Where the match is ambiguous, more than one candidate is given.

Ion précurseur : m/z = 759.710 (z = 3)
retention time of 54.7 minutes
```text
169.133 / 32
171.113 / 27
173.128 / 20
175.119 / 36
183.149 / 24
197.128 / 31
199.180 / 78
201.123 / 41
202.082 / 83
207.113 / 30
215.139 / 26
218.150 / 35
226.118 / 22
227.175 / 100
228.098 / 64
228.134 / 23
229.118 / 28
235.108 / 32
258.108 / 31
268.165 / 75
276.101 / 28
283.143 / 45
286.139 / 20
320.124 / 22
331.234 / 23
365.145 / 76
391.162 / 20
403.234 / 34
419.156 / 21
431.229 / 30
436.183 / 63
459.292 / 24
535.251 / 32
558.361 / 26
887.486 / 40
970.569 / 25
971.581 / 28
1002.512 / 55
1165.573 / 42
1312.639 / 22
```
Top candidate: SNYAVPGLYFYDNDVVEIAK
Confidence in the match: confident
Mods: none | Molecular formula: C106H153N23O33 | Bond coverage: 10 of 19 | Taxon: Roseburia intestinalis | Order not shown by the fragments: S1-N2, P6-Y9, N13-E17, A19-K20
Fragment annotation:
201.123: y2-NH3
202.082: b2
218.150: y2
268.165: int AVP
331.234: y3
365.145: b3
419.156: b4-NH3
431.229: int YAVP
436.183: b4
535.251: b5
887.486: y8
1002.512: y9
1165.573: y10
1312.639: y11

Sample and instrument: Sample origin: Roseburia intestinalis L1-82. Recorded for this sample: strain: L1-82; genome: PRJNA30005; medium: YCFA with 0.5% glucose; time: mid-exponential phase. Proteolytic enzyme: trypsin. The instrument was Q Exactive, and the fragmentation method was HCD.